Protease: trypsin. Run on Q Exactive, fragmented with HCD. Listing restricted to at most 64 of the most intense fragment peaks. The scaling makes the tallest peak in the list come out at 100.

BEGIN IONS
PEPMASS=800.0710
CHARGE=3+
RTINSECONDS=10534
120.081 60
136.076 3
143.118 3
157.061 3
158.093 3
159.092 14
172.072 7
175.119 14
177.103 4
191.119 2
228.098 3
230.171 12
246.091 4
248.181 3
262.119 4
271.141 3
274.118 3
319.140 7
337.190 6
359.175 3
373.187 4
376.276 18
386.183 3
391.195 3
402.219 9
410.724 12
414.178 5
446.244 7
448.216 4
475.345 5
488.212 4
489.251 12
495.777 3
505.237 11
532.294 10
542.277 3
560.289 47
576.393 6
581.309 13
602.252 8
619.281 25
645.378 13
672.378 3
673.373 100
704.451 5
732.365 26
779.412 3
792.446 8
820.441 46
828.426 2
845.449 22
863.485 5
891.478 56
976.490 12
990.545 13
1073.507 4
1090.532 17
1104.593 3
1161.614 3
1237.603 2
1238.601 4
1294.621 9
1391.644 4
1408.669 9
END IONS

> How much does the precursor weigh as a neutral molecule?
Taking the proton mass 1.00728 off the m/z and then multiplying by 3 gives 2397.191 Da.

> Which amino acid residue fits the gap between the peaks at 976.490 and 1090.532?
Gap 114.042: asparagine (N), residue mass 114.043.

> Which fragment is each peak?
immonium F 120.08; y1-NH3 158.09; internal NG 172.07; y1 175.12; intact tag 230.17; internal NM 246.09; internal FN 262.12; internal VNG 271.14; internal NGF 319.14; internal NML 359.18; y3-H2O 373.19; y3 391.20; b2 402.22; y4 448.22; y5-NH3 488.21; b3 489.25; y5 505.24; a4 532.29; b4-H2O 542.28; b4 560.29; y6-NH3 602.25; y6 619.28; a5 645.38; b5 673.37; y7 732.37; a6 792.45; b6 820.44; y8-NH3 828.43; y8 845.45; a7 863.49; b7 891.48; y9 976.49; b8 990.55; y10-NH3 1073.51; y10 1090.53; b9 1104.59; b10 1161.61; y11 1237.60; y12 1294.62; y13-NH3 1391.64; y13 1408.67

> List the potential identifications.
[TMT6plex]-GDSALFAVNGFNMLINGGSER
How sure: 0.99

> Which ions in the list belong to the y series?
y1, y3, y4, y5, y6, y7, y8, y9, y10, y11, y12 and y13.